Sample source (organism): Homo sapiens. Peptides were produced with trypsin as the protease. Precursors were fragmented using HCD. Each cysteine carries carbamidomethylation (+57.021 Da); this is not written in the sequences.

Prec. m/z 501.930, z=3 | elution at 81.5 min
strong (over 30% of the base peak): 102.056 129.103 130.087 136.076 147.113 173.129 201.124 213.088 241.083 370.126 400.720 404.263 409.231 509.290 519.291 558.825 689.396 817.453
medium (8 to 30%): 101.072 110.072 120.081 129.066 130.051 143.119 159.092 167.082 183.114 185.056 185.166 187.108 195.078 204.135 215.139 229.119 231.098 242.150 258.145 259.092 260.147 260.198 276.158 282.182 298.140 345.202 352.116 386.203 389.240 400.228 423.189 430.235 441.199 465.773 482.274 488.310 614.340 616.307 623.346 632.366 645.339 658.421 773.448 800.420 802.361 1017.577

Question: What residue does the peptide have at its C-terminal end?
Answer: Lysine, i.e. K.

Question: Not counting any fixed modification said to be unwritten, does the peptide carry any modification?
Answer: Yes, this peptide has deamidation on N10.

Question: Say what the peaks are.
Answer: 147.113 y1 +K, 404.263 y3 +TR, 519.291 y4 +N(+0.98), 260.147 y4²⁺, 689.396 y6 +GI, 345.202 y6²⁺, 817.453 y7 +Q, 409.231 y7²⁺, 465.773 y8²⁺ +L, 1017.577 y9 +S, 509.290 y9²⁺, 558.825 y10²⁺ +V, 623.346 y11²⁺ +E, 259.092 b2 +EE, 129.103 y1-H2O, 130.087 y1-NH3, 400.228 y7-H2O²⁺, 400.720 y7-NH3²⁺, 614.340 y11-H2O²⁺, 241.083 b2-H2O, 370.126 b3-H2O, 102.056 a1, 231.098 a2, 173.129 SL-CO internal, 183.114 SL-H2O internal, 187.108 VS internal, 201.124 SL internal, 229.119 EV internal, 242.150 LQ internal, 386.203 SLQG internal, 101.072 imm Q

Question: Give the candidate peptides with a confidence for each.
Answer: EEEVSLQGIN(+0.98)TRK
Reliability: very strong
Competing matches: nothing close

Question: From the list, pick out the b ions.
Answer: b2.